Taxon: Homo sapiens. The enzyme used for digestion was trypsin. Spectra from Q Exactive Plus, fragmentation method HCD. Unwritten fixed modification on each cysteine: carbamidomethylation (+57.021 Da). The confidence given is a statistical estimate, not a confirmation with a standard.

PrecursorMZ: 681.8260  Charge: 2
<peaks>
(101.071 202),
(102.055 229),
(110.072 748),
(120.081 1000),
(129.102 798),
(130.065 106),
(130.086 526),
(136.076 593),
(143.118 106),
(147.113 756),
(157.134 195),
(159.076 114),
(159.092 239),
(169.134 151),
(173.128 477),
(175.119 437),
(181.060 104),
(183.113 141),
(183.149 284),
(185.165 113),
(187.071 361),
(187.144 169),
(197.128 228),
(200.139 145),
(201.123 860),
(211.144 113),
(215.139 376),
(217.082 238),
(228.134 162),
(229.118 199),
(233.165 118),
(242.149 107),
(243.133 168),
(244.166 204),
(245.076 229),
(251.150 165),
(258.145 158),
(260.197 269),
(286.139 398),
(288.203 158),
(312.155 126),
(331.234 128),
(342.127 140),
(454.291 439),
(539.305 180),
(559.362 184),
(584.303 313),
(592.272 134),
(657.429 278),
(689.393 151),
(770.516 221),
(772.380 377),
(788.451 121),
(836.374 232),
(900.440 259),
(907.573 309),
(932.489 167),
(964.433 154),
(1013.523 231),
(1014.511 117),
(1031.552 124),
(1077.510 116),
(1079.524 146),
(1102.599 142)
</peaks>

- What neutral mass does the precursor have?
  It comes to 1361.637 Da, via (m/z − 1.00728) × 2.

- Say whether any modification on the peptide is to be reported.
  Yes. Modification entry: oxidation on M7.

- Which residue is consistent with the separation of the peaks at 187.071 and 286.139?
  The two peaks differ by 99.068; this matches valine (V), residue mass 99.068.

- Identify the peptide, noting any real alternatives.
  DAVLQGM[Oxidation]FYFR 90%

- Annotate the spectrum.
  120.081	imm. F
136.076	imm. Y
175.119	y1
286.139	b3
772.380	y6-64
187.071	b2
584.303	b6
900.440	y7-64
836.374	y6
1013.523	y8-64
101.071	imm. Q
258.145	a3
964.433	y7
1077.510	y8
159.076	a2

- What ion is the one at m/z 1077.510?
  The peak at m/z 1077.510 is y8: the last 8 residues (LQGMFYFR), charge 1+.